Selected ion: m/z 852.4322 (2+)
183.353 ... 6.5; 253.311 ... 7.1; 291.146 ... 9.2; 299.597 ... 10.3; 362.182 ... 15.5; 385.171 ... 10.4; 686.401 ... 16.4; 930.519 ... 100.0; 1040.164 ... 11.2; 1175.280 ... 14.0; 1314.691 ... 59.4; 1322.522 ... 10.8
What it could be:
* GGGFAPGTEPFPGLFPR | 0.60
Marked peaks:
internal PGTE: 385.171
y6: 686.401
y8: 930.519
y12: 1314.691

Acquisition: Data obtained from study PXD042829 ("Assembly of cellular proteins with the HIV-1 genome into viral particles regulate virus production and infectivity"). Taxon: Homo sapiens. Recorded for this sample: strain: Jurkat Flp-In T-REx; material: GFP-trap immunoprecipitate from cell lysate. Protease used: trypsin. Spectra were acquired on Q Exactive. The peak lists were processed by MaxQuant, which moves fragments of known charge to their 1+ m/z.